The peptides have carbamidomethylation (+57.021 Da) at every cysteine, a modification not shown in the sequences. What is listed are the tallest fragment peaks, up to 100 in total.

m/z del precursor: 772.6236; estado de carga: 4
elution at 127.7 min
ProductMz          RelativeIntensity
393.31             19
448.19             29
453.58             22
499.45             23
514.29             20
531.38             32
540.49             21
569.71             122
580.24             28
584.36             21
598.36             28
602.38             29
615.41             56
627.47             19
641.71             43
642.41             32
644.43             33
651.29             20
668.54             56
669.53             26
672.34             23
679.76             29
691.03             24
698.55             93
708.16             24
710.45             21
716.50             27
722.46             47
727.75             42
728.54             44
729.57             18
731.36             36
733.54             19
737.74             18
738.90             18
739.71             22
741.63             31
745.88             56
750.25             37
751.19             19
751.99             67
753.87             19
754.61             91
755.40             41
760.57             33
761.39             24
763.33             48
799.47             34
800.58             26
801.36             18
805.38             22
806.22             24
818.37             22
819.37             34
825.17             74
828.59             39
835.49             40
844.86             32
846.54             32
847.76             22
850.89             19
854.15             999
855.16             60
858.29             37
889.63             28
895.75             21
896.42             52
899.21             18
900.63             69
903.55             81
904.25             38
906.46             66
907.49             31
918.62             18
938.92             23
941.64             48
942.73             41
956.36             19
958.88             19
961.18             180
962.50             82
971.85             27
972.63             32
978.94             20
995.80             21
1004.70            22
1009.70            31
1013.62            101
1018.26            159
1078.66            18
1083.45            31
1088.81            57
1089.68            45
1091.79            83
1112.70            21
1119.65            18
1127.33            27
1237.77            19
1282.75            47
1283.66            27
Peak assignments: 540.49 = y4, 698.55 = y11^2, 854.15 = y14^2 +PTL, 569.71 = y14^3, 961.18 = y16^2 +DV, 1018.26 = y17^2 +N, 1091.79 = y18^2 +F, 615.41 = b6, 672.34 = b7 +G, 835.49 = b8 +Y, 906.46 = b9 +A, 903.55 = y15^2 or b17^2, 907.49 = b9+i
Ranking:
#1 TTAQNVGYAFNDVPTLIHSWMNSDIHR (confidence 99%)
Modified residues: none
Calculated monoisotopic mass: 3086.4669 Da
Error: -0.5 ppm
Explained intensity: 40%

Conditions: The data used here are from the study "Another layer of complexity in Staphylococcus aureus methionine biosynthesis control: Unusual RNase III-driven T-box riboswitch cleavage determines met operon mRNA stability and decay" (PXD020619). The analysed material came from Staphylococcus aureus subsp. aureus str. Newman. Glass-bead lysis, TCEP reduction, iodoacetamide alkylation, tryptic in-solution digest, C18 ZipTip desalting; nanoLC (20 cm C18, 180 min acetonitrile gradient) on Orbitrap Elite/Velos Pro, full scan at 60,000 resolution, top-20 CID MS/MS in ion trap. Conditions of this sample: strain: Newman; material: cells; medium: chemically defined medium without methionine; treatment: methionine addition after methionine deprivation; dose: 10 mM methionine; time: 240 min after methionine addition; method: Orbitrap Elite, label-free. Proteins were cut into peptides with trypsin. How were the ions fragmented? By CID. Fragment m/z values are accurate only to about 0.5.